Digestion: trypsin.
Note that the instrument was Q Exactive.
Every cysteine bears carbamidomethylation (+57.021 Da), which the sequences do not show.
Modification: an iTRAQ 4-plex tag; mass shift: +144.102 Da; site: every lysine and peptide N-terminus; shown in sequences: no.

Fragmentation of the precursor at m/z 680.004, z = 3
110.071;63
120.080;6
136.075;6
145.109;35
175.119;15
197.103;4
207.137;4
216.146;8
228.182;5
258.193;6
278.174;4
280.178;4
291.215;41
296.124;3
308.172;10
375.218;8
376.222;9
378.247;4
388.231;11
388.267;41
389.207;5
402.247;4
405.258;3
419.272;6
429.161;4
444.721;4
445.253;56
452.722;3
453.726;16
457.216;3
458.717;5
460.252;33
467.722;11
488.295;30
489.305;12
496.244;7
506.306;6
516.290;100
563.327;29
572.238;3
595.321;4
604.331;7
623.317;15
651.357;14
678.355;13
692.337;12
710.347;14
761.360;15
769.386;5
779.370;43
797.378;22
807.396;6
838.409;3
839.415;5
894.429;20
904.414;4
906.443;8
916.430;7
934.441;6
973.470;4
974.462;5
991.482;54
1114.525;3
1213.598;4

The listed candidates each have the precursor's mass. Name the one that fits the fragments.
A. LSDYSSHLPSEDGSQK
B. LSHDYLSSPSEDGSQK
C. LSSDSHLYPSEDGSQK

Candidate A. Per candidate, the matched b and y ions number 16 for A, 10 for B and 10 for C.

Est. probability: 0.99
Peaks accounted for: imm H at 110.07; imm Y at 136.08; cleaved tag at 145.11; b1+ at 258.19; y1+ at 291.22; y2-NH3+ at 402.25; y2+ at 419.27; internal PSED at 429.16; b7-H2O++ at 458.72; b3+ at 460.25; b7++ at 467.72; y3-H2O+ at 488.30; y8++ at 496.24; y3+ at 506.31; y4+ at 563.33; a4+ at 595.32; b4+ at 623.32; y5+ at 678.36; b5-H2O+ at 692.34; b5+ at 710.35; a6+ at 769.39; b6-H2O+ at 779.37; b6+ at 797.38; y6+ at 807.40; y7+ at 894.43; a7+ at 906.44; b7-H2O+ at 916.43; b7+ at 934.44; y8-H2O+ at 973.47; y8-NH3+ at 974.46; y8+ at 991.48; b10-H2O+ at 1213.60